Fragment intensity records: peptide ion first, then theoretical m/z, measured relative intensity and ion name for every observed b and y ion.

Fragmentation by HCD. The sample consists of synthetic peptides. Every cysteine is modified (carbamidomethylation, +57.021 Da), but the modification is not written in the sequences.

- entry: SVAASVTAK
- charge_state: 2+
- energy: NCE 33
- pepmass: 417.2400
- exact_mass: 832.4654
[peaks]
147.113/28 (y1)
187.108/51 (b2)
218.150/18 (y2)
258.145/11 (b3)
319.198/47 (y3)
329.182/6 (b4)
418.266/11 (y4)
505.298/26 (y5)
576.335/26 (y6)
647.372/100 (y7)
END

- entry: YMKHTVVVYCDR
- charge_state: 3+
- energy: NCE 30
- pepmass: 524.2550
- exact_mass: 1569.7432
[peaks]
175.119/13 (y1)
290.146/4 (y2)
295.111/4 (b2)
307.124/8 (y4 2+)
331.160/12 (b5 2+)
356.658/4 (y5 2+)
380.694/23 (b6 2+)
430.228/16 (b7 2+)
450.177/31 (y3)
479.763/3 (b8 2+)
560.265/3 (b4)
574.779/6 (y9 2+)
613.240/100 (y4)
638.827/5 (y10 2+)
661.313/13 (b5)
704.347/6 (y11 2+)
712.308/82 (y5)
760.381/16 (b6)
811.377/62 (y6)
859.449/11 (b7)
910.445/6 (y7)
958.518/3 (b8)
1011.493/5 (y8)
1148.552/1 (y9)
END

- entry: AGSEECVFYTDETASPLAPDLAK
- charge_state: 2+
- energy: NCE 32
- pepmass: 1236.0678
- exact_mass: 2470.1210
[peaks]
129.066/1 (b2)
147.113/4 (y1)
216.098/2 (b3)
218.150/6 (y2)
331.234/11 (y3)
345.140/4 (b4)
446.261/3 (y4)
474.183/9 (b5)
543.314/100 (y5)
614.351/31 (y6)
634.214/9 (b6)
727.435/3 (y7)
733.282/11 (b7)
824.488/59 (y8)
880.351/7 (b8)
911.520/24 (y9)
982.557/11 (y10)
1043.414/3 (b9)
1083.604/11 (y11)
1212.647/7 (y12)
1327.674/12 (y13)
1428.722/25 (y14)
1591.785/20 (y15)
1738.853/21 (y16)
1837.922/2 (y17)
1997.953/2 (y18)
END

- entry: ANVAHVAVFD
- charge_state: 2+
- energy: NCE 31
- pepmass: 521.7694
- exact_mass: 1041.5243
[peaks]
134.045/34 (y1)
186.087/24 (b2)
281.113/98 (y2)
285.156/6 (b3)
296.664/1 (b6 2+)
332.182/5 (b7 2+)
356.193/2 (b4)
380.182/1 (y3)
381.716/2 (b8 2+)
493.252/24 (b5)
592.320/38 (b6)
663.357/82 (b7)
687.346/3 (y6)
758.383/5 (y7)
762.426/100 (b8)
857.452/7 (y8)
909.494/7 (b9)
END

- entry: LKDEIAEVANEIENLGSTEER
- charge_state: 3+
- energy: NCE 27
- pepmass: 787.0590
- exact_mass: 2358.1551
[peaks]
175.119/3 (y1)
242.186/2 (b2)
304.162/5 (y2)
396.198/3 (y7 2+)
400.213/1 (b7 2+)
433.204/4 (y3)
449.748/1 (b8 2+)
453.220/2 (y8 2+)
486.256/4 (b4)
534.252/7 (y4)
542.288/3 (b10 2+)
574.283/2 (y10 2+)
599.340/7 (b5)
606.809/18 (b11 2+)
621.284/17 (y5)
663.351/4 (b12 2+)
670.377/6 (b6)
678.305/100 (y6)
727.872/5 (b13 2+)
784.894/9 (b14 2+)
791.389/17 (y7)
799.420/12 (b7)
841.436/10 (b15 2+)
869.947/1 (b16 2+)
898.488/15 (b8)
905.432/29 (y8)
969.525/9 (b9)
1034.475/38 (y9)
1083.568/5 (b10)
1147.559/10 (y10)
1212.611/18 (b11)
1276.602/2 (y11)
1325.695/5 (b12)
1390.645/2 (y12)
1454.737/3 (b13)
1568.780/2 (b14)
END

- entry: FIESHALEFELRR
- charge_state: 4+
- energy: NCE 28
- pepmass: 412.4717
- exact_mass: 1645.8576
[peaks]
175.119/13 (y1)
222.656/38 (y3 2+)
261.160/8 (b2)
307.650/4 (b5 2+)
360.711/23 (y5 2+)
390.884/68 (y9 3+)
419.895/55 (y10 3+)
425.233/15 (y6 2+)
444.304/2 (y3)
462.909/58 (y11 3+)
481.775/43 (y7 2+)
500.604/58 (y12 3+)
517.293/100 (y8 2+)
585.823/30 (y9 2+)
629.339/75 (y10 2+)
693.860/43 (y11 2+)
720.415/4 (y5)
END